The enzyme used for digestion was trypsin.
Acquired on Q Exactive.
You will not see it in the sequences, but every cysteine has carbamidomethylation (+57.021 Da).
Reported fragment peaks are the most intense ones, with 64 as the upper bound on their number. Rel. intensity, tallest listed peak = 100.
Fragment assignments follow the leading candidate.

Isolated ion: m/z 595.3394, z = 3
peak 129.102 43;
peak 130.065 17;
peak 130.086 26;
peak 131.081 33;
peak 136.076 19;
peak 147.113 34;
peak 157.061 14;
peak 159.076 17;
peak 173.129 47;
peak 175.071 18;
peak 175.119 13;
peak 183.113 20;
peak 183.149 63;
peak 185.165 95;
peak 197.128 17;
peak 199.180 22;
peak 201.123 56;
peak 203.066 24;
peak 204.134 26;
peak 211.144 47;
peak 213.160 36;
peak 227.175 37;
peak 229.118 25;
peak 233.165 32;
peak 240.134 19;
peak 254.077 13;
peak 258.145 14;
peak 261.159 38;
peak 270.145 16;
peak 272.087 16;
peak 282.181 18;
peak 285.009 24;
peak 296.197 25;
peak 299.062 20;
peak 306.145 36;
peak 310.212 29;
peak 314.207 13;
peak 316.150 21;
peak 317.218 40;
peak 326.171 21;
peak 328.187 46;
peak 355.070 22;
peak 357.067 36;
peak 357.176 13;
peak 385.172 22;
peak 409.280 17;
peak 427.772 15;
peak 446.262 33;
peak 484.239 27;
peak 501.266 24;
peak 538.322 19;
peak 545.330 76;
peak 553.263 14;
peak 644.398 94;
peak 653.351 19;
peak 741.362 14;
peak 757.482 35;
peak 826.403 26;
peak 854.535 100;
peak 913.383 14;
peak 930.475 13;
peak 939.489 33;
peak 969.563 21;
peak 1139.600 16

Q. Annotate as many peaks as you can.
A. 147.113 -> y1 +K, 204.134 -> y2 +G, 317.218 -> y3 +L, 446.262 -> y4 +E, 545.330 -> y5 +V, 644.398 -> y6 +V, 757.482 -> y7 +L, 854.535 -> y8 +P, 427.772 -> y8^2, 969.563 -> y9 +D, 213.160 -> b2 +VI, 328.187 -> b3 +D, 930.475 -> b9, 129.102 -> y1-H2O, 130.086 -> y1-NH3, 484.239 -> b5-H2O, 185.165 -> a2, 296.197 -> LSL-H2O internal, 310.212 -> PLV internal, 314.207 -> LSL internal, 316.150 -> IDS internal, 326.171 -> LDP internal, 409.280 -> PLVV internal, 538.322 -> PLVVE internal

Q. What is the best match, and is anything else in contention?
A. VIDSSLSLDPLVVELGK [99%]

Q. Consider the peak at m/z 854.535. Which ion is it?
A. Ion: y8. m/z: 854.535. Corresponds to the last 8 residues (PLVVELGK), charge 1+.

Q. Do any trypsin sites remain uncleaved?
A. Zero missed sites.

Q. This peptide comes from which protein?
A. peptidylprolyl isomerase (fkbp11, A0A8P4GKI8), residues 71 to 87.